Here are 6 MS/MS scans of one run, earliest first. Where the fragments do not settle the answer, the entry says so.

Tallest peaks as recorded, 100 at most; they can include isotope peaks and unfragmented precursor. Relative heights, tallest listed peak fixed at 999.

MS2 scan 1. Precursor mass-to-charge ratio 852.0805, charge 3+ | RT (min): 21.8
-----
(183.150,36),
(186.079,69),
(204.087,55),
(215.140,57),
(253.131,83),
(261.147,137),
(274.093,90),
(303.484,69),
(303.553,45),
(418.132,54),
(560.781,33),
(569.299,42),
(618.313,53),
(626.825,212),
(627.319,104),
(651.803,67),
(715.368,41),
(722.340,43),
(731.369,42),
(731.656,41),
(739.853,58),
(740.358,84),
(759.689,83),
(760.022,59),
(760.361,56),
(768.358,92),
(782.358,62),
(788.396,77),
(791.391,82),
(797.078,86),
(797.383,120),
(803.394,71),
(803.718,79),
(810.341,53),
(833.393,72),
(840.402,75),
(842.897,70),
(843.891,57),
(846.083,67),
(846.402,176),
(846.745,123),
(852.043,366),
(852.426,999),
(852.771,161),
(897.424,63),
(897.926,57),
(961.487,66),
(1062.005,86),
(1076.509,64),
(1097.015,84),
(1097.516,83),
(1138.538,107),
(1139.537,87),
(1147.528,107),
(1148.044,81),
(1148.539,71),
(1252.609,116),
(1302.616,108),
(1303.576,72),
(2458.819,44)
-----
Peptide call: DSPKRPKEAENPEGEEKEAATLE
P(correct): 60%
Marked peaks: 261.147 y2, 560.781 b10-H2O++, 618.313 b11-NH3++, 626.825 b11++, 651.803 y12++, 739.853 b13++, 740.358 b13++ M+1, 768.358 b14++, 846.083 p-H2O+++, 846.402 p-NH3+++, 897.424 b16++, 897.926 b16++ M+1, 1076.509 y10, 1097.015 b20++, 1097.516 b20++ M+1, 1138.538 b21-H2O++, 1147.528 b21++, 1252.609 b11, 1302.616 y12

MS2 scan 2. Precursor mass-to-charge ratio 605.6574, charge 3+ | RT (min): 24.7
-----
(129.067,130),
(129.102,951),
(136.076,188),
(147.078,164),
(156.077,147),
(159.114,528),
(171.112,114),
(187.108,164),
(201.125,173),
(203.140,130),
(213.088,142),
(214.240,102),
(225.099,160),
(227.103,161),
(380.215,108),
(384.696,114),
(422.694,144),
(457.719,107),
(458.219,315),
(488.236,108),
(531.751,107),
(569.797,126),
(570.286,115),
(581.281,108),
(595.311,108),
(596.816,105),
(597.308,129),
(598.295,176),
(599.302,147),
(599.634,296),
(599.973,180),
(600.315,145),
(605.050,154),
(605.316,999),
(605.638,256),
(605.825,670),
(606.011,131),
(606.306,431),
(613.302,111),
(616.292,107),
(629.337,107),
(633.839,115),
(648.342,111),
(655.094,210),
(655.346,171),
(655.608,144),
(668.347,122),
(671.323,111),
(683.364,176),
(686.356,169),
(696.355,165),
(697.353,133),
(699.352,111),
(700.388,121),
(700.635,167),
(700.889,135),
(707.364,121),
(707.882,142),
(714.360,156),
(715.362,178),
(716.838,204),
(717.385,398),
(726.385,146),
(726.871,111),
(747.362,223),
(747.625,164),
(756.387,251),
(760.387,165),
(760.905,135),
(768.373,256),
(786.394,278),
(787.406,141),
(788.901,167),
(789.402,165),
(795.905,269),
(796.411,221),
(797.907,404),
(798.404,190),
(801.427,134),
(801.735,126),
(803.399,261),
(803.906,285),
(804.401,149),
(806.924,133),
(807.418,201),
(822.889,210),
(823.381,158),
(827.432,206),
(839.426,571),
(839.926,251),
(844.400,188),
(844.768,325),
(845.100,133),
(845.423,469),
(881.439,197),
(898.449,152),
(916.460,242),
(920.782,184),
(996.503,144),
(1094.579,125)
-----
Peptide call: ETEKQVALAQGRAETLA
P(correct): 90%
Marked peaks: 203.140 y2, 213.088 b2-H2O, 384.696 b7-H2O++, 488.236 b4, 569.797 b11-NH3++, 616.292 b5, 683.364 b13-NH3++, 715.362 b6, 717.385 y7, 756.387 b14++, 768.373 b7-H2O, 786.394 b7, 797.907 b15-H2O++, 798.404 b15-H2O++ M+1, 806.924 b15++, 827.432 y8-H2O

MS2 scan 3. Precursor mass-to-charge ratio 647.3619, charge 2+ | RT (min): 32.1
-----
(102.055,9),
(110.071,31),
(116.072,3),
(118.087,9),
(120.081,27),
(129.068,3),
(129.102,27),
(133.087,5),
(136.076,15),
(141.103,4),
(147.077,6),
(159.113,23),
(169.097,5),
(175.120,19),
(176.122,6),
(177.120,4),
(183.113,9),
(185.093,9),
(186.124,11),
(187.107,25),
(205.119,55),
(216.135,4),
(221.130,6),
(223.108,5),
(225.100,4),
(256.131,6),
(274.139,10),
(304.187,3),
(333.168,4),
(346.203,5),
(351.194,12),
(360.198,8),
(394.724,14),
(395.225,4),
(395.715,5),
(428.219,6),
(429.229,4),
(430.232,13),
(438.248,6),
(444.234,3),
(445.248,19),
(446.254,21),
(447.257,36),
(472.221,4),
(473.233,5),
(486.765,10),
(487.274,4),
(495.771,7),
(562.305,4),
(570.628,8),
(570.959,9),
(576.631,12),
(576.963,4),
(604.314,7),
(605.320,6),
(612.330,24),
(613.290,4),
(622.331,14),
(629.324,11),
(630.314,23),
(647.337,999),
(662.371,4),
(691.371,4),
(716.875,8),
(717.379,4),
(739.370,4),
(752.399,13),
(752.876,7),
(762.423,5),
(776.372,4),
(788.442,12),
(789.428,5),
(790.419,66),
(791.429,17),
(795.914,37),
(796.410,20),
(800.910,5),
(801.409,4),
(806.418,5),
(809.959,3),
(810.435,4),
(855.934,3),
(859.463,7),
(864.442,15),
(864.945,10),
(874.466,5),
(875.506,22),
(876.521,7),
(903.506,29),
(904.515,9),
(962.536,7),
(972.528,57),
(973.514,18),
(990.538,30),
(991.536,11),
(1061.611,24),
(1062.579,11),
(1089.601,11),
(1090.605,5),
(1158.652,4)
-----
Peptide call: (ac)-AAPRPSPAISVSV
P(correct): 99%
Marked peaks: 118.087 y1, 185.093 b2, 187.107 y2-H2O, 205.119 y2, 256.131 int. SPA, 274.139 int. SVS, 304.187 y3, 351.194 b7-H2O++, 360.198 b7++, 395.715 b8++, 438.248 b4, 486.765 b10-H2O++, 495.771 b10++, 604.314 b6-H2O, 622.331 b6, 762.423 a8, 790.419 b8, 791.429 b8 M+1, 875.506 a9, 903.506 b9, 904.515 b9 M+1, 972.528 b10-H2O, 973.514 b10-NH3, 990.538 b10, 991.536 b10 M+1, 1061.611 a11, 1089.601 b11, 1090.605 b11 M+1

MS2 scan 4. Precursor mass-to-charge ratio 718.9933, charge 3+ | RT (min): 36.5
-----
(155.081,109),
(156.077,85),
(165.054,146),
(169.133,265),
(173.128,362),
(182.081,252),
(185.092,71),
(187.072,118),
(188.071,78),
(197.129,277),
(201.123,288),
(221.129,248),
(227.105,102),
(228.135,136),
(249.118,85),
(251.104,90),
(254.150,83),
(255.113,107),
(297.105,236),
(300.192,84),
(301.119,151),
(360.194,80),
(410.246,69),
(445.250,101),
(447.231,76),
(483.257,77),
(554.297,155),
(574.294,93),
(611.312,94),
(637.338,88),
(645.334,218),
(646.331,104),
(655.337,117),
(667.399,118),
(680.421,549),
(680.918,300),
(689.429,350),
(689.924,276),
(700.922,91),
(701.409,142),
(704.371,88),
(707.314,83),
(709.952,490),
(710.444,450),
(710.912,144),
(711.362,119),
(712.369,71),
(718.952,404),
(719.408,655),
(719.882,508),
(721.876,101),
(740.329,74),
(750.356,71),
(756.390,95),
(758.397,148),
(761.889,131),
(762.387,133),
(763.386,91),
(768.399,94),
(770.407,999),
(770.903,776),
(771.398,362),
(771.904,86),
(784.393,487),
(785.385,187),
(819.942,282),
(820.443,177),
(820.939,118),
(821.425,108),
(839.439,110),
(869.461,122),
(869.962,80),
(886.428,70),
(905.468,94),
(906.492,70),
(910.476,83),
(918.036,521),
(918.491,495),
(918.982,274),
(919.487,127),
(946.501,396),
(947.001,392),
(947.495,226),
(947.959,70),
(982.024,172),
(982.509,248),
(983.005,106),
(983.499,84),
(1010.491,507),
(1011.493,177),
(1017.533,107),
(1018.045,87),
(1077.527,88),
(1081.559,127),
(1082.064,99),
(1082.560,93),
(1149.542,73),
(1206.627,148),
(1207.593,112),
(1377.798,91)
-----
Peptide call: RGPVSGTEPEPVYSMEAADY
P(correct): 90%
Marked peaks: 182.081 y1, 297.105 y2, 410.246 b4, 554.297 b6, 637.338 b7-H2O, 784.393 b8, 785.385 b15-H2O++, 1010.491 b10, 1011.493 b10 M+1, 1206.627 b12

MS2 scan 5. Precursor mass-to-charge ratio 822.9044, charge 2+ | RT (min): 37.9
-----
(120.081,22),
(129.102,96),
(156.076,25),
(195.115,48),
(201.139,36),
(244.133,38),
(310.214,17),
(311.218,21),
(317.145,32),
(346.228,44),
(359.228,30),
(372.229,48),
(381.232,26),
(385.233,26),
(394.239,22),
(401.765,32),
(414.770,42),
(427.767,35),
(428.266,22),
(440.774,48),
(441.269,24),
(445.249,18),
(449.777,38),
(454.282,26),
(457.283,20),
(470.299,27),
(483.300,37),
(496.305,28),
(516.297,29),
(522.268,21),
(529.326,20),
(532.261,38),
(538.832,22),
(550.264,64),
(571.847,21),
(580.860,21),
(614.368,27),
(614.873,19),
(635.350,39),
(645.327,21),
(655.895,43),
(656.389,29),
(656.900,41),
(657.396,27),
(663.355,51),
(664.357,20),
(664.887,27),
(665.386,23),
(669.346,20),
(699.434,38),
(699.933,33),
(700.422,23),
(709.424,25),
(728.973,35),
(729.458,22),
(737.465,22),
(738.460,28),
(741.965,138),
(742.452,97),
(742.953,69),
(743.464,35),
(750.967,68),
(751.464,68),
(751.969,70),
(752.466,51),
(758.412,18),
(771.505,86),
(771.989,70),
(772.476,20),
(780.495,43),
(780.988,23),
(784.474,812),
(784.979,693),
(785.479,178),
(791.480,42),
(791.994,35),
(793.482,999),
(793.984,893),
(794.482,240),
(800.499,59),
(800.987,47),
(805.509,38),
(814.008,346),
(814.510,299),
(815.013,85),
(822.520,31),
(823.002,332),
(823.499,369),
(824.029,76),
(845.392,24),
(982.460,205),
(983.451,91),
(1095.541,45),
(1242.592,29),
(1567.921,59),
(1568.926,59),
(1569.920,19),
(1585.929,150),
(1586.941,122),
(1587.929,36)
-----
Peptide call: (pyro)-QYKFLPSELRDEH
P(correct): 90%
Marked peaks: 120.081 imm F, 156.076 y1, 522.268 a4, 532.261 b4-H2O, 550.264 b4, 635.350 a5, 645.327 b5-H2O, 663.355 b5, 664.357 b5 M+1, 982.460 y8, 1095.541 y9, 1242.592 y10

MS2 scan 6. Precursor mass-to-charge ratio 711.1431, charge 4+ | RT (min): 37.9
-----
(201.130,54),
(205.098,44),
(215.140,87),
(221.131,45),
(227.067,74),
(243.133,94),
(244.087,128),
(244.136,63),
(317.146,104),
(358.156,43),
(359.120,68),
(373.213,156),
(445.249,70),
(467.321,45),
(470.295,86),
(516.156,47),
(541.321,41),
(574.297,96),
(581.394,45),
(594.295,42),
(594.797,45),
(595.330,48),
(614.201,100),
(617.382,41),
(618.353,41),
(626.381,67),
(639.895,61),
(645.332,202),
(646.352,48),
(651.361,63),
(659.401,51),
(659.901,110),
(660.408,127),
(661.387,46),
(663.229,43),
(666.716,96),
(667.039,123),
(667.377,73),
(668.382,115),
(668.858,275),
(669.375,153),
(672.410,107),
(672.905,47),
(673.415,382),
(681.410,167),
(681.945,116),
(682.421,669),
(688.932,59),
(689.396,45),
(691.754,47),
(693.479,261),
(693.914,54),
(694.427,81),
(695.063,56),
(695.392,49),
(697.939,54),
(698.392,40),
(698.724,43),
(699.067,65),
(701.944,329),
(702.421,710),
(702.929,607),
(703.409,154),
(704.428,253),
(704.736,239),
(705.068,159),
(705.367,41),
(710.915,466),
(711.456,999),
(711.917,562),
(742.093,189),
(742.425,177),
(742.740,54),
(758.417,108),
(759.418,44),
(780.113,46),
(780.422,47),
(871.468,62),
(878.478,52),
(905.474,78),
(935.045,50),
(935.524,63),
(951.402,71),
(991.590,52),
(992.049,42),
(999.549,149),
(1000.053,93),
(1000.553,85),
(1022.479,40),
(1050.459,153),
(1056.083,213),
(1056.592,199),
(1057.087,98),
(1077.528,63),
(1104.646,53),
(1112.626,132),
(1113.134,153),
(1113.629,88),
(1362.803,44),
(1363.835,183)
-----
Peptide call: LEKVTTEAKLKKLEEEQIILEDQN
P(correct): 90%
Marked peaks: 215.140 a2, 243.133 b2, 244.087 y2-NH3, 359.120 y3-NH3, 470.295 b4, 666.716 b17+++, 742.093 b19+++, 742.425 b19+++ M+1, 935.524 b16++, 999.549 b17++, 1000.053 b17++ M+1, 1000.553 b17++ M+2, 1056.083 b18++, 1056.592 b18++ M+1, 1057.087 b18++ M+2, 1112.626 b19++, 1113.134 b19++ M+1, 1113.629 b19++ M+2

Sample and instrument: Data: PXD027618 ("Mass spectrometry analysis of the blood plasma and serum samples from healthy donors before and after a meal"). The sample was sourced from Homo sapiens. Conditions of this sample: material: blood serum; clinical group: healthy; extract: endogenous peptides (below 10 kDa ultrafiltrate, C18 desalted). Data were acquired on peptides that had not been treated with a protease. The experiment used Q Exactive HF as its mass spectrometer.